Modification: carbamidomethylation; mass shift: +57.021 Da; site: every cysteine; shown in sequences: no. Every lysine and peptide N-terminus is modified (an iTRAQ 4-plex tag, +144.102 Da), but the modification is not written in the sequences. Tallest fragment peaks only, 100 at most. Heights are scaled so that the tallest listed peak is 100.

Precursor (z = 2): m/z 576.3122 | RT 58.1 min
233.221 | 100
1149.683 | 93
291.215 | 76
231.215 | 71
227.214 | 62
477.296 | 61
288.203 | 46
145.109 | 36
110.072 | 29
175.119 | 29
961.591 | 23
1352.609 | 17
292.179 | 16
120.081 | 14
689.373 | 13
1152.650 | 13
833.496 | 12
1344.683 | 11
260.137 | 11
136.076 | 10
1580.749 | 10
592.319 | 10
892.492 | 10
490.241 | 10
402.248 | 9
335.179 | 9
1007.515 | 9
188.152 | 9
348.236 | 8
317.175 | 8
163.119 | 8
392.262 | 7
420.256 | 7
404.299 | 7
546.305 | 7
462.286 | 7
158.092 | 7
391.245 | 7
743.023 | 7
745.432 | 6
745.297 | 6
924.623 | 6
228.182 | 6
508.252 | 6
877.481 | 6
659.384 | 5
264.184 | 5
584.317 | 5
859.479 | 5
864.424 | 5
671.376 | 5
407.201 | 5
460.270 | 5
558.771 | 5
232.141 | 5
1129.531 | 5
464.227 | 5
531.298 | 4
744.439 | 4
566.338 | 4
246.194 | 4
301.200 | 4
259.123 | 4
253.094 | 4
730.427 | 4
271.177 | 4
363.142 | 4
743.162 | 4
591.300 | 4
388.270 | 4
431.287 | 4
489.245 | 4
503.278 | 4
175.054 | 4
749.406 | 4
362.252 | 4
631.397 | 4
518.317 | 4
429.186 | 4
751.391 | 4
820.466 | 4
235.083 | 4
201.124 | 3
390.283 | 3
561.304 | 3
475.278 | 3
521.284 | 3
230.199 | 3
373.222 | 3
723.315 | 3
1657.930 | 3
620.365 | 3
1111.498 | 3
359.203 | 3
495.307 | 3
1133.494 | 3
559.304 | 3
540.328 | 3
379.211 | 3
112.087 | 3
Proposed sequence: DFTIQDIR
ID confidence: 0.75
Observed mass: 1150.610 Da
Matched peaks:
imm R-NH3	112.087
imm F	120.081
cleaved tag	145.109
y1-NH3	158.092
y1	175.119
a1	232.141
b1	260.137
y2-NH3	271.177
y2	288.203
a2	379.211
b2	407.201
b3-H2O	490.241
b3	508.252
y4	531.298
y6	745.432
b5	749.406
b6	864.424
y7	892.492

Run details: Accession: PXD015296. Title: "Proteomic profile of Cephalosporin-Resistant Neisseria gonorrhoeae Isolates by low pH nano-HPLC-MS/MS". The sample material stems from Neisseria gonorrhoeae. Sample conditions: material: cells; medium: GC agar; time: 20 h growth; extract: whole-cell lysate, tryptic peptides; itraq channels: reference strain ATCC 49226 (114) and three cephalosporin-resistant clinical isolates (115, 116, 117). Peptides were generated by digestion with trypsin. The measurements were made on Q Exactive.